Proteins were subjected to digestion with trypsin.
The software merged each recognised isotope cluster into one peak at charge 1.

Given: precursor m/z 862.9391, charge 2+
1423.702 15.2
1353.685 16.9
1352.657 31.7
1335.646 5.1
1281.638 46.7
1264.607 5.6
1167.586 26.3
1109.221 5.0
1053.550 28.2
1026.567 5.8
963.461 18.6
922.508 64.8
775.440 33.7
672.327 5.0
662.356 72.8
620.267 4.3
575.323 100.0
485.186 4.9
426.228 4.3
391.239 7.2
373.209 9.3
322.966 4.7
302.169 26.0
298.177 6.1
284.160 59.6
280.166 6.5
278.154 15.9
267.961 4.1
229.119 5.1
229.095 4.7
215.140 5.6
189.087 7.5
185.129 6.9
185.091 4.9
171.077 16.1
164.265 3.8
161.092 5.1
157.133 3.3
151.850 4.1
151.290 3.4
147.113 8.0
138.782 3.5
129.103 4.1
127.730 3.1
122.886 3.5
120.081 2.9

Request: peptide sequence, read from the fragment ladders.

Precursor at m/z 862.9391 and 2+, hence neutral mass 1723.864 Da.

y-ion ladder, read starting at the C-terminus, from H2O plus a proton (19.018):
y1 147.113: +128.095 = K
y2 278.154: +131.041 = M
y3 391.239: +113.085 = L/I
y5 575.323: +184.084 = a mass that would fit P + S
y6 662.356: +87.033 = S
y7 775.440: +113.084 = L/I
y8 922.508: +147.068 = F
y9 1053.550: +131.042 = M
y10 1167.586: +114.036 = N
y11 1281.638: +114.052 = N
y12 1352.657: +71.019 = A
y13 1423.702: +71.045 = A
From: last y ion; to: whole peptide (MH+); difference: 301.17 = a gap of unknown composition

b ladder from the N-terminus, baseline proton = 1.007:
b2 189.087: +188.080 = a mass that would fit G + M, or S + T
b3 302.169: +113.082 = L/I
b4 373.209: +71.040 = A
b 672.327: +299.118 = a gap of unknown composition

From these steps alone: [188.080]LAANNMFLS[184.084]LMK. Leu and Ile weigh the same, so both are written L.

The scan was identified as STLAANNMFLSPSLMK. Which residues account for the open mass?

Gap 188.080 -> ST (188.080)
Gap 184.084 -> PS (184.085)
The whole peptide comes to 1723.864 Da, against 1723.864 measured.

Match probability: 99%
Explained peaks: 147.11 = y1 +K | 278.15 = y2 +M | 391.24 = y3 +L | 575.32 = y5 +PS | 662.36 = y6 +S | 775.44 = y7 +L | 922.51 = y8 +F | 1053.55 = y9 +M | 1167.59 = y10 +N | 1281.64 = y11 +N | 1352.66 = y12 +A | 1423.70 = y13 +A | 189.09 = b2 +ST | 302.17 = b3 +L | 373.21 = b4 +A | 672.33 = b7 +ANN | 129.10 = y1-H2O | 1264.61 = y11-NH3 | 1335.65 = y12-NH3 | 171.08 = b2-H2O | 284.16 = b3-H2O | 161.09 = a2 | 157.13 = int(LA-CO) | 185.09 = int(SP) | 185.13 = int(LA) | 215.14 = int(TL) | 229.10 = int(NN) | 280.17 = int(LSP-H2O) | 298.18 = int(LSP) | 120.08 = imm(F)